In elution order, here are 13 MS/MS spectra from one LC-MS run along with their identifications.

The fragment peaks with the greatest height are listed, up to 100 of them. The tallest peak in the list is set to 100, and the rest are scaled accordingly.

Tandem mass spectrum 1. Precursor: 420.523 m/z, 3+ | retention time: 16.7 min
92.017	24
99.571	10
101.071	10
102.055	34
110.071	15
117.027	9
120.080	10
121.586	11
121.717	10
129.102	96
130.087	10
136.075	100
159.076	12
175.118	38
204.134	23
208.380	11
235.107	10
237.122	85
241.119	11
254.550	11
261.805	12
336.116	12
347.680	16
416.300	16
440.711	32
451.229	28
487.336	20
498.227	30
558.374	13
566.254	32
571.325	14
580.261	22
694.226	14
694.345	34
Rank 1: TYDGEKDFER
Confidence in the match: 0.99
Close rivals: none
Mods: none | Chemical formula: C54H78N14O21 | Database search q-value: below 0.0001 | Species: Diaphorina citri
Annotated peaks: y1+ 175.118; y3+ 451.229; y4+ 566.254; y5+ 694.345; y5++ 347.680; y7++ 440.711; y8++ 498.227; a2+ 237.122; internal-YDG 336.116; imm(E) 102.055; imm(F) 120.080; imm(Y) 136.075

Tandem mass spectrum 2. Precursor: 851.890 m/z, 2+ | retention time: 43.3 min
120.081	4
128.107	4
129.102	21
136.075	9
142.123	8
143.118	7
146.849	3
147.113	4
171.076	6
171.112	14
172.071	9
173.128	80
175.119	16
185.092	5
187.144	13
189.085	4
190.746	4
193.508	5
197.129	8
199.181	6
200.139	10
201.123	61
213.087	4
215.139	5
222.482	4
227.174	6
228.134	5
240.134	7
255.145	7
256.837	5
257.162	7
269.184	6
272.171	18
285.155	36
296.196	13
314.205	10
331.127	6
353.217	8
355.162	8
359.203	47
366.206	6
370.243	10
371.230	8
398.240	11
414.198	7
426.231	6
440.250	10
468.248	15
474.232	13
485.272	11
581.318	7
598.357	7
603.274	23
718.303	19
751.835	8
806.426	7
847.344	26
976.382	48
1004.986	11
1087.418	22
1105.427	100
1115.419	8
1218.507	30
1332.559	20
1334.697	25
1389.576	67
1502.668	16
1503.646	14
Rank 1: SIIGNIEEEDEDSPR
Confidence in the match: 0.99
Close rivals: none
Mods: none | Chemical formula: C69H111N19O31 | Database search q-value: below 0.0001 | Species: Diaphorina citri
Annotated peaks: y1+ 175.119; y2+ 272.171; y3+ 359.203; y4+ 474.232; y5+ 603.274; y6+ 718.303; y7+ 847.344; y8+ 976.382; y9+ 1105.427; y10+ 1218.507; y11+ 1332.559; y12+ 1389.576; y13+ 1502.668; y13++ 751.835; b2+ 201.123; b3+ 314.205; b4+ 371.230; b5+ 485.272; b6+ 598.357; y2-NH3+ 255.145; y9-H2O+ 1087.418; b3-H2O+ 296.196; b4-H2O+ 353.217; b5-NH3+ 468.248; a2+ 173.128; internal-IG-CO 143.118; internal-IG 171.112; internal-GN 172.071; internal-SP 185.092; internal-II-CO 199.181; internal-NI-CO 200.139; internal-II 227.174; internal-NI 228.134; internal-IGN 285.155; internal-IIGN 398.240; internal-GNIE 414.198

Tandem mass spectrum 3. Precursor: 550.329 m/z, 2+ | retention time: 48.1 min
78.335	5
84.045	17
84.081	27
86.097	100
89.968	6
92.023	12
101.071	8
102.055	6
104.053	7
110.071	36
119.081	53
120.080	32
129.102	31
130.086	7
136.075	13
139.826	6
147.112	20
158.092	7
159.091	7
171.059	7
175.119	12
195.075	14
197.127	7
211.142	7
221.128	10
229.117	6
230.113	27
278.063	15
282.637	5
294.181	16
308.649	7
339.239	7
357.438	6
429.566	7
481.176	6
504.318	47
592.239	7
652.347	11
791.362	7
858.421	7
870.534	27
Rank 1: TQGPVIPIFK
Confidence in the match: 0.90
Close rivals: none
Mods: none | Chemical formula: C53H86N12O13 | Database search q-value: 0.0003 | Species: Diaphorina citri
Annotated peaks: y1+ 147.112; y2+ 294.181; y4+ 504.318; y8+ 870.534; b2+ 230.113; y1-H2O+ 129.102; y1-NH3+ 130.086; internal-PV 197.127; internal-IP 211.142; imm(Q-NH3) 84.045; imm(K-NH3) 84.081; imm(L/I) 86.097; imm(Q) 101.071; imm(F) 120.080

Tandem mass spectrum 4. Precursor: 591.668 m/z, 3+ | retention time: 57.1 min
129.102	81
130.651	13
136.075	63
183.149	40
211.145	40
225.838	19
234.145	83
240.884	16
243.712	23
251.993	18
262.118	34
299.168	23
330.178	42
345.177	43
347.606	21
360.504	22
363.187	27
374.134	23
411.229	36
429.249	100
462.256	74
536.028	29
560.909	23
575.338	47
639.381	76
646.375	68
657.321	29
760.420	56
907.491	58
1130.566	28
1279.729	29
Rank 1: SNKVPLLNFNAIVESK
Confidence in the match: 0.99
Close rivals: none
Mods: none | Chemical formula: C80H133N21O24 | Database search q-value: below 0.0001 | Species: Diaphorina citri
Annotated peaks: y2+ 234.145; y3+ 363.187; y4+ 462.256; y5+ 575.338; y6+ 646.375; y7+ 760.420; y8+ 907.491; b3+ 330.178; b4+ 429.249; b6+ 639.381; y1-H2O+ 129.102; y3-H2O+ 345.177; internal-PL-CO 183.149; internal-PL 211.145; internal-NF 262.118

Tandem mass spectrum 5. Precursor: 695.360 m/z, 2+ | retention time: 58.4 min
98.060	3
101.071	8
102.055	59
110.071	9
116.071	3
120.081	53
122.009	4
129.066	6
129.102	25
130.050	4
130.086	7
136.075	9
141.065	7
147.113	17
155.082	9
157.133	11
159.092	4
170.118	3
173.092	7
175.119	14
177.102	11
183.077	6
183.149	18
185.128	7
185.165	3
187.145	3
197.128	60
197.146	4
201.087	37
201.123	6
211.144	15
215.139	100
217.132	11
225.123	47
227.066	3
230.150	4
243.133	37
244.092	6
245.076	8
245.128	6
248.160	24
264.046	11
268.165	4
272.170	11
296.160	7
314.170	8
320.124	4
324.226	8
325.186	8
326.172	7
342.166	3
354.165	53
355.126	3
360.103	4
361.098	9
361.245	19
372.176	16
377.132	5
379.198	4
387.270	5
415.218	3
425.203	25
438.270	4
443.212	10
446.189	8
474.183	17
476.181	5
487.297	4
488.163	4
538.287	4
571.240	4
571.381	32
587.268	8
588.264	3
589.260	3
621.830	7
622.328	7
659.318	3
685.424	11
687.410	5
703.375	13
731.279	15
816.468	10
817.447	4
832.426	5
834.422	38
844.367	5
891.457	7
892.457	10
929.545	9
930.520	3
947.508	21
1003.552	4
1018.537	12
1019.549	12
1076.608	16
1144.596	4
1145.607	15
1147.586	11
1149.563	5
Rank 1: ELEAIC[+45.9877]NPIITK
Confidence in the match: 0.99
Close rivals: none
Mods: methylthio (MMTS) blocking on C6 | Chemical formula: C60H104N14O19S2 | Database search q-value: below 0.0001
Annotated peaks: y1+ 147.113; y2+ 248.160; y3+ 361.245; y5+ 571.381; y6+ 685.424; y7+ 834.422; y8+ 947.508; y9+ 1018.537; y10+ 1147.586; b2+ 243.133; b3+ 372.176; b4+ 443.212; y1-H2O+ 129.102; y1-NH3+ 130.086; y2-H2O+ 230.150; y11-H2O++ 621.830; y11-NH3++ 622.328; b2-H2O+ 225.123; b3-H2O+ 354.165; b4-H2O+ 425.203; b5-H2O+ 538.287; a1+ 102.055; a2+ 215.139; a4+ 415.218; internal-AI-CO 157.133; internal-EA-CO 173.092; internal-EA-H2O 183.077; internal-PI-CO 183.149; internal-AI 185.128; internal-EA 201.087; internal-PI 211.144; internal-C[+45.9877]N 264.046; internal-LEA-H2O 296.160; internal-LEA 314.170; internal-PII 324.226; internal-NPI 325.186; internal-C[+45.9877]NP 361.098; internal-IC[+45.9877]N 377.132; internal-NPII 438.270; internal-IC[+45.9877]NP 474.183; y9+ iso1 1019.549
Looks chimeric with: DKQDEDIAGFDEDQVFLLSESKPR [z=4] - y1+ 175.119; y2+ 272.170; y4+ 487.297; y6+ 703.375; b6+ 731.279; b7+ 844.367; y8+ 929.545; y9+ 1076.608

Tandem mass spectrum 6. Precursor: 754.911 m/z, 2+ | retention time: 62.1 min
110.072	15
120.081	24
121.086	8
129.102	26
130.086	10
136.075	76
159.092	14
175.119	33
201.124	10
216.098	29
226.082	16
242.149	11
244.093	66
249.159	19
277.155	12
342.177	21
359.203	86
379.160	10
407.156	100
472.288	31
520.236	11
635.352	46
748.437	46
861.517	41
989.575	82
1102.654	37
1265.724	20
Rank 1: NEYIQLLYIPSR
Confidence in the match: 0.99
Close rivals: none
Mods: none | Chemical formula: C70H109N17O20 | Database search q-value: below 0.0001 | Species: Diaphorina citri
Annotated peaks: y1+ 175.119; y3+ 359.203; y4+ 472.288; y5+ 635.352; y6+ 748.437; y7+ 861.517; y8+ 989.575; y9+ 1102.654; y10+ 1265.724; b2+ 244.093; b3+ 407.156; b4+ 520.236; y3-NH3+ 342.177; b2-H2O+ 226.082; a2+ 216.098; a3+ 379.160; internal-IQ 242.149; internal-YI-CO 249.159; internal-YI 277.155; imm(Y) 136.075

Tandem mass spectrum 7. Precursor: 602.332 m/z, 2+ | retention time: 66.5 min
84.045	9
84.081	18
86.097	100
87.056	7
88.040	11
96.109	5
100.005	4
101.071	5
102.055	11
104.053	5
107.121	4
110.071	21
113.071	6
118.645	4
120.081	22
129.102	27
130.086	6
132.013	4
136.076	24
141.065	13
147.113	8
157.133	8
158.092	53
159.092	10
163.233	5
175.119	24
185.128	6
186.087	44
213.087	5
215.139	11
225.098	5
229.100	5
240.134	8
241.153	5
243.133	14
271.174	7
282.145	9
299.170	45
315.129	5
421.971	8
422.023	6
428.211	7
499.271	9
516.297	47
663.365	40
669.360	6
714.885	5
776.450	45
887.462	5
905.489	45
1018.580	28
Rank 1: NALELFPMIR
Confidence in the match: 0.99
Close rivals: none
Mods: none | Chemical formula: C55H90N14O14S | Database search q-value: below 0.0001 | Species: Diaphorina citri
Annotated peaks: y1+ 175.119; y4+ 516.297; y5+ 663.365; y6+ 776.450; y7+ 905.489; y8+ 1018.580; b2+ 186.087; b3+ 299.170; b4+ 428.211; y4-NH3+ 499.271; b3-NH3+ 282.145; a1+ 87.056; a2+ 158.092; a3+ 271.174; internal-AL-CO 157.133; internal-AL 185.128; internal-LE-CO 215.139; internal-PM 229.100; internal-LE 243.133; imm(E-H2O) 84.045; imm(L/I) 86.097; imm(E) 102.055; imm(M) 104.053; imm(F) 120.081

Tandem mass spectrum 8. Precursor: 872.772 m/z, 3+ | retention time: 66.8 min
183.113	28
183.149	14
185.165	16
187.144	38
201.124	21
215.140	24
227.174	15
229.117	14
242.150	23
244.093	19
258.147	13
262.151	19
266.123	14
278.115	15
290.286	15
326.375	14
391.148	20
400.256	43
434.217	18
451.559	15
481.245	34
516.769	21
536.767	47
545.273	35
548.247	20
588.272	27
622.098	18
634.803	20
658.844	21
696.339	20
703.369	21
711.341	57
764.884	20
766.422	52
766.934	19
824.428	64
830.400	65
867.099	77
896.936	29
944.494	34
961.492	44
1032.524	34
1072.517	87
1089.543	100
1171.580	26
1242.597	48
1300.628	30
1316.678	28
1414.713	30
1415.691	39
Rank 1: RSQTDLELEVENIGAHLNAYTSR
Confidence in the match: 0.99
Close rivals: none
Mods: none | Chemical formula: C110H178N34O40 | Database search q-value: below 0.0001 | Species: Diaphorina citri
Annotated peaks: y2+ 262.151; y6+ 711.341; y7+ 824.428; y8+ 961.492; y8++ 481.245; y9+ 1032.524; y9++ 516.769; y10+ 1089.543; y10++ 545.273; y12+ 1316.678; y12++ 658.844; b5+ 588.272; b7+ 830.400; b9+ 1072.517; b9++ 536.767; b10+ 1171.580; b11+ 1300.628; b16++ 896.936; b17-H2O++ 944.494; prec-NH3+++ 867.099; internal-DL-CO 201.124; internal-DL 229.117; internal-IGA 242.150; internal-EN 244.093; internal-GAH 266.123

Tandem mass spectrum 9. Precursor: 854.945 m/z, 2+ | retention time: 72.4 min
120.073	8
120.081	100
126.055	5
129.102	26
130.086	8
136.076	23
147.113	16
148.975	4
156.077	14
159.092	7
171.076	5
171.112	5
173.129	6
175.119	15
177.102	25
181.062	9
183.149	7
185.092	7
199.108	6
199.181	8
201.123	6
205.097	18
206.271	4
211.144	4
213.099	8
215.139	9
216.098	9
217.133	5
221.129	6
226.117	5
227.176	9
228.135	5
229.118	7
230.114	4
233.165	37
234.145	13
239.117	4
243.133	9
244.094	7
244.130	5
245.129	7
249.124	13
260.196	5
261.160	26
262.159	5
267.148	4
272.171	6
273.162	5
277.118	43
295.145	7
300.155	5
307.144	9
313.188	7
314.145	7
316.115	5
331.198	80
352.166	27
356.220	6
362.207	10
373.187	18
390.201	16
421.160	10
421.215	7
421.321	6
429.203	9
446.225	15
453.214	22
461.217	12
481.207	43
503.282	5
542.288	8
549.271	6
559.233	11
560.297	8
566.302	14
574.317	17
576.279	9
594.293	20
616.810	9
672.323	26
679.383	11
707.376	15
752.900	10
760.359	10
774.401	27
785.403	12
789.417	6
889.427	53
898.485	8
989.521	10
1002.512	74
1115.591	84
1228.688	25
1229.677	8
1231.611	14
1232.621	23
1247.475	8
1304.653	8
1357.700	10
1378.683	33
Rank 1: GFFEILLDAEKDPSK
Confidence in the match: 0.99
Close rivals: none
Mods: none | Chemical formula: C79H121N17O25 | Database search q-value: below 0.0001 | Species: Diaphorina citri
Annotated peaks: y1+ 147.113; y2+ 234.145; y3+ 331.198; y4+ 446.225; y5+ 574.317; y7+ 774.401; y8+ 889.427; y9+ 1002.512; y10+ 1115.591; y11+ 1228.688; y13++ 752.900; b2+ 205.097; b3+ 352.166; b4+ 481.207; b5+ 594.293; b6+ 707.376; b12+ 1378.683; y1-H2O+ 129.102; y1-NH3+ 130.086; y3-H2O+ 313.188; y4-NH3+ 429.203; b5-H2O+ 576.279; a2+ 177.102; a4+ 453.214; a6+ 679.383; internal-PS 185.092; internal-IL-CO 199.181; internal-LD-CO 201.123; internal-EI-CO 215.139; internal-IL 227.176; internal-LD 229.118; internal-EI 243.133; internal-KD 244.130; internal-FE-CO 249.124; internal-FF-CO 267.148; internal-FE 277.118; internal-FF 295.145; internal-LDA 300.155; internal-DAE 316.115; internal-EIL 356.220; internal-FEI 390.201; imm(F) 120.081

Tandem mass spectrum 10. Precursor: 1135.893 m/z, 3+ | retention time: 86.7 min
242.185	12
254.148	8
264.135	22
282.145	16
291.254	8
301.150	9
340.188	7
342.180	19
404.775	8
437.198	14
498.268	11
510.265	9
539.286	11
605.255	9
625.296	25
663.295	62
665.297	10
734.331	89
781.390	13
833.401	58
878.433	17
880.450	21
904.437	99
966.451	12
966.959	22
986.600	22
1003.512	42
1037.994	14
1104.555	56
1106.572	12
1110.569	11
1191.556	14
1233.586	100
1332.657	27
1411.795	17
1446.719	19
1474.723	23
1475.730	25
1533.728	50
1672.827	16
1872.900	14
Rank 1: LKPPFPADVGVFGC[+45.9877]PTTVSNVETVAVAPEIC[+45.9877]R
Confidence in the match: 0.90
Close rivals: none
Mods: methylthio (MMTS) blocking on C14 and methylthio (MMTS) blocking on C31 | Chemical formula: C151H241N37O44S4 | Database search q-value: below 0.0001 | Species: Diaphorina citri
Annotated peaks: y3+ 437.198; y5+ 663.295; y6+ 734.331; y7+ 833.401; y8+ 904.437; y9+ 1003.512; y10+ 1104.555; y11+ 1233.586; y12+ 1332.657; y13+ 1446.719; y14+ 1533.728; b2+ 242.185; b14+ 1474.723; b16+ 1672.827; b17-H2O++ 878.433; internal-VSN 301.150; internal-PEI 340.188; internal-PPF 342.180; internal-PADVGV 539.286; internal-PPFPAD 625.296; b14+ iso1 1475.730

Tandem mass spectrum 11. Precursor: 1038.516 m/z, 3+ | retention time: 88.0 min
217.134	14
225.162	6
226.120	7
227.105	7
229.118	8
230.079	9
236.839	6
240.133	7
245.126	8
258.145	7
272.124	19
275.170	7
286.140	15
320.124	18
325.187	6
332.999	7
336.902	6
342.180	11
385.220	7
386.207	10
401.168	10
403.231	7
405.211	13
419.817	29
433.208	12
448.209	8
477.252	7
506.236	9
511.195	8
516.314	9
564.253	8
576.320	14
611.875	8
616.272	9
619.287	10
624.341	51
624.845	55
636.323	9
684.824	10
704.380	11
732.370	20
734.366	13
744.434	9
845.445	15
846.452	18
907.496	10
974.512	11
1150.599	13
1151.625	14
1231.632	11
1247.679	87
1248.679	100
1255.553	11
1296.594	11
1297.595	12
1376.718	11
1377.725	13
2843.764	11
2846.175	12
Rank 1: FDGILGMGYDNIAVDGVEPPFYNIIQQK
Confidence in the match: 0.90
Close rivals: none
Mods: none | Chemical formula: C143H213N33O43S | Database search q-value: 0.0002 | Species: Diaphorina citri
Annotated peaks: y2+ 275.170; y3+ 403.231; y4+ 516.314; y10+ 1247.679; y10++ 624.341; y11+ 1376.718; b3+ 320.124; b4+ 433.208; b12+ 1296.594; y2-NH3+ 258.145; y3-H2O+ 385.220; y3-NH3+ 386.207; a4+ 405.211; internal-VDG 272.124; internal-DGI 286.140; internal-PPF 342.180; internal-DGVE 401.168; internal-PPFYN 619.287; internal-PPFYNI 732.370; y10++ iso1 624.845; y10+ iso1 1248.679; b12+ iso1 1297.595; y11+ iso1 1377.725

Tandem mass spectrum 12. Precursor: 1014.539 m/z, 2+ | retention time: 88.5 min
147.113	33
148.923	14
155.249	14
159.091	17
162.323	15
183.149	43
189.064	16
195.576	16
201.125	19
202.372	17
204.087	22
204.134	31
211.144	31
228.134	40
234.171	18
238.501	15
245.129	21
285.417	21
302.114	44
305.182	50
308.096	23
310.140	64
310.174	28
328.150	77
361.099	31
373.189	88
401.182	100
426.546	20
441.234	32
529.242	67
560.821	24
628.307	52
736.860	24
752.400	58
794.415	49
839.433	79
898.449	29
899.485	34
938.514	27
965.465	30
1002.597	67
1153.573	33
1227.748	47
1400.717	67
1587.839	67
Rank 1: [+42.0106]-STPLPC[+45.9877]NPKPFLNLLTGK
Confidence in the match: 0.90
Close rivals: none
Mods: acetylation on the N-terminus and methylthio (MMTS) blocking on C6 | Chemical formula: C92H150N22O25S2 | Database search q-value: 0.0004 | Species: Diaphorina citri
Annotated peaks: y1+ 147.113; y2+ 204.134; y3+ 305.182; y9+ 1002.597; y11+ 1227.748; y14+ 1587.839; y14++ 794.415; y16++ 899.485; b3+ 328.150; b4+ 441.234; b3-H2O+ 310.140; internal-PC[+45.9877]N 361.099

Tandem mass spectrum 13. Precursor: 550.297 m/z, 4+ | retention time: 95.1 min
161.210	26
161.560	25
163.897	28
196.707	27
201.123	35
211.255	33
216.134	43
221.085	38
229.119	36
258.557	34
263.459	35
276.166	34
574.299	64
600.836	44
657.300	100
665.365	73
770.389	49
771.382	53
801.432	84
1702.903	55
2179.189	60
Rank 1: HDLGSFLVEALSKPEHYKK
Confidence in the match: 0.90
Close rivals: none
Mods: none | Chemical formula: C101H156N26O29 | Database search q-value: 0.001 | Species: Diaphorina citri
Annotated peaks: y6+ 801.432; y10++ 600.836; y11++ 665.365; b6+ 657.300; b7+ 770.389

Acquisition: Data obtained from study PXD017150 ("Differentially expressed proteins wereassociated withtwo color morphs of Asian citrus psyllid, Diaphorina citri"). The sample derives from Diaphorina citri. Whole psyllids cryoground, TCA/acetone precipitation, urea/TEAB resuspension, DTT reduction, MMTS alkylation, trypsin digestion, MCX SPE cleanup; LC-MS/MS on a Q Exactive. The digest was prepared with trypsin. The experiment used Q Exactive as its mass spectrometer.